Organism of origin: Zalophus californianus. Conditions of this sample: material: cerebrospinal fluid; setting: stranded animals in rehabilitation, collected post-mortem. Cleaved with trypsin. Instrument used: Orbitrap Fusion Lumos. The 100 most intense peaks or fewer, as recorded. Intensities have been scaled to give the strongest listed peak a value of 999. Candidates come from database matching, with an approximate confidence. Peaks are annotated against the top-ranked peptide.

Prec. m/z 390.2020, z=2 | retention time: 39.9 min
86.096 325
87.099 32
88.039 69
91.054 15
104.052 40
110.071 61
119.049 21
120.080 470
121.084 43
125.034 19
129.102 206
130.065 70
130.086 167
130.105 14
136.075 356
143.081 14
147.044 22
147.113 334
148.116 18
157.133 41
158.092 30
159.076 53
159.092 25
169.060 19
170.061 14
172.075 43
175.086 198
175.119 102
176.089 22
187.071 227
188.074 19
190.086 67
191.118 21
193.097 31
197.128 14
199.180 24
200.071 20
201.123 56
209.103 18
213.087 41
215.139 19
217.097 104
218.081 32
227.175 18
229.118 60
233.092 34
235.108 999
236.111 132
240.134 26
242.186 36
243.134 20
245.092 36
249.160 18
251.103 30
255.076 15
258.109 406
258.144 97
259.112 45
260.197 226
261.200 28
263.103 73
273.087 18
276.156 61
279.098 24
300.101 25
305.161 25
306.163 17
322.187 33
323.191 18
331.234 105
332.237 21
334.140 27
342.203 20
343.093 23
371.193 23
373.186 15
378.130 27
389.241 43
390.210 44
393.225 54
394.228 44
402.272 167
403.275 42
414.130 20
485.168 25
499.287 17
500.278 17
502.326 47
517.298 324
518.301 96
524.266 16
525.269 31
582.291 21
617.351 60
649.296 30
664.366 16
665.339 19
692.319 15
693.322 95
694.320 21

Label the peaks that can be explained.
m/z 86.096: imm(L/I)
m/z 87.099: imm(L/I) isotope
m/z 88.039: a1
m/z 120.080: imm(F)
m/z 121.084: imm(F) isotope
m/z 129.102: y1-H2O
m/z 130.086: y1-NH3
m/z 130.105: y1-H2O isotope
m/z 143.081: internal AA
m/z 147.113: y1
m/z 148.116: y1 isotope
m/z 159.076: internal DA-CO
m/z 187.071: internal DA
m/z 188.074: internal DA isotope
m/z 235.108: a2
m/z 236.111: a2 isotope
m/z 242.186: y2-H2O
m/z 245.092: b2-H2O
m/z 258.109: internal DAA
m/z 259.112: internal DAA isotope
m/z 260.197: y2
m/z 261.200: y2 isotope
m/z 263.103: b2
m/z 331.234: y3
m/z 332.237: y3 isotope
m/z 334.140: internal FDA
m/z 371.193: internal DAAL
m/z 378.130: b3
m/z 402.272: y4
m/z 403.275: y4 isotope
m/z 499.287: y5-H2O
m/z 517.298: y5
m/z 518.301: y5 isotope
m/z 664.366: y6

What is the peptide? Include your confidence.
DFDAALK
Confidence: 99%
Other candidates: none found

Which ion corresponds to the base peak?
The peak at m/z 235.108 is a2: the first 2 residues (DF), charge 1+, minus CO.